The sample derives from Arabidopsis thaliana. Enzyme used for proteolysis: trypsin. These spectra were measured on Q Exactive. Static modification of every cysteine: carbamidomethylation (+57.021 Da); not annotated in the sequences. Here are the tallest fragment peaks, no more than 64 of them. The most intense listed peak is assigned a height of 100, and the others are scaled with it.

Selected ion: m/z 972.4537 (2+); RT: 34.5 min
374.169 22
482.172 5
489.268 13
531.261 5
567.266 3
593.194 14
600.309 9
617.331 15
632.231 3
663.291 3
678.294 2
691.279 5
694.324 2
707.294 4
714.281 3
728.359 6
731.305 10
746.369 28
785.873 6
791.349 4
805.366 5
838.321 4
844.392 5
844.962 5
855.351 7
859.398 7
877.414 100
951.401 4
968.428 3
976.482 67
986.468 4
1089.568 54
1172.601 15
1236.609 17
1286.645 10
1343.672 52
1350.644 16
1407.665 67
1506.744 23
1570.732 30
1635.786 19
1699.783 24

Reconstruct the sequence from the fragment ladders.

The precursor ion at m/z 972.4537 carries charge 2+, so its neutral mass is 1942.893 Da.

The y ladder begins at 19.018 (water plus a proton) and is read from the C-terminus:
y? 489.268: +470.250 = a stretch of undetermined residues
y? 617.331: +128.063 = Q
y? 746.369: +129.038 = E
y? 877.414: +131.045 = M
y? 976.482: +99.068 = V
y? 1089.568: +113.086 = L/I
y? 1236.609: +147.041 = M(+15.99)
y? 1350.644: +114.035 = N
y? 1407.665: +57.021 = G
y? 1570.732: +163.067 = Y
y? 1699.783: +129.051 = E
Subtract the last y ion from the whole peptide (MH+): 244.12 = possibly F + P, or L/I + M (order not shown)

b ladder (N-terminus first), start = proton (1.007):
b? 855.351: +854.344 = a stretch of undetermined residues
b? 968.428: +113.077 = L/I

Sequence with mass gaps: [gap 244.12]EYGNM[+15.9949]LVMEQ[gap 470.250]. Mass does not tell L from I, so L stands for either.

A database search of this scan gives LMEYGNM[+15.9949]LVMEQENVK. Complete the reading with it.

Gap 244.12 -> LM (244.125)
Gap 470.250 -> ENVK (470.249)
Its calculated mass is 1942.884 Da, and the precursor gives 1942.893.

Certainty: 0.99
Fragment ions: 482.172: int. YGNM[+15.9949], 489.268: y4, 600.309: y5-NH3, 617.331: y5, 691.279: b6-NH3, 728.359: y6-H2O, 746.369: y6, 785.873: y13++, 791.349: b7-CH4SO, 838.321: b7-NH3, 855.351: b7, 859.398: y7-H2O, 877.414: y7, 951.401: b8-NH3, 968.428: b8, 976.482: y8, 1089.568: y9, 1172.601: y10-CH4SO, 1236.609: y10, 1286.645: y11-CH4SO, 1343.672: y12-CH4SO, 1350.644: y11, 1407.665: y12, 1506.744: y13-CH4SO, 1570.732: y13, 1635.786: y14-CH4SO, 1699.783: y14